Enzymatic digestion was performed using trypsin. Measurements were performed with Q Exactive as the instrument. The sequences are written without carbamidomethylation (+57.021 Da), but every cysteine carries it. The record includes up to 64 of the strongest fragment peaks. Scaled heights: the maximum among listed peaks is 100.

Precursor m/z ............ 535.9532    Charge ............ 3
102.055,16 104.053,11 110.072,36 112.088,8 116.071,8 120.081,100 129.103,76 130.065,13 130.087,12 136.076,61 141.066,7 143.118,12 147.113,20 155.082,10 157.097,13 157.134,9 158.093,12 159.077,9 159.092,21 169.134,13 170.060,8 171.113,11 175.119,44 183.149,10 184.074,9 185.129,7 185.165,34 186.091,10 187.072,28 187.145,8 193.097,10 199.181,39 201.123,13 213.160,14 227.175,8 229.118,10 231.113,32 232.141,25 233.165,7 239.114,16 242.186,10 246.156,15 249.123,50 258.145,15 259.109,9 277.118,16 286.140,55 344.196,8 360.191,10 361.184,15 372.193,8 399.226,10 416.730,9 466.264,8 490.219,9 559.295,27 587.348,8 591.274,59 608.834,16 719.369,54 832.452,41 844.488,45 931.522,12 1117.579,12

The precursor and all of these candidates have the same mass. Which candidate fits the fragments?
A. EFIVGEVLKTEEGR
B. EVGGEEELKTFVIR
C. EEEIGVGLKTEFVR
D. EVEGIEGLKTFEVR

A fits best.

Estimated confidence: secure, 99%
Annotation: 175.119 y1 | 232.141 y2 | 361.184 y3 | 591.274 y5 | 719.369 y6 | 360.191 y6²⁺ | 832.452 y7 | 416.730 y7²⁺ | 931.522 y8 | 466.264 y8²⁺ | 1117.579 y10 | 559.295 y10²⁺ | 608.834 y11²⁺ | 277.118 b2 | 158.093 y1-NH3 | 259.109 b2-H2O | 372.193 b3-H2O | 102.055 a1 | 249.123 a2 | 129.103 int(VG-CO) | 157.097 int(VG) | 159.077 int(GE-CO) | 185.165 int(IV-CO) | 187.072 int(GE) | 201.123 int(EV-CO) | 213.160 int(IV) | 229.118 int(EV) | 242.186 int(LK) | 286.140 int(VGE) | 399.226 int(IVGE) | 112.088 imm. R-NH3 | 120.081 imm. F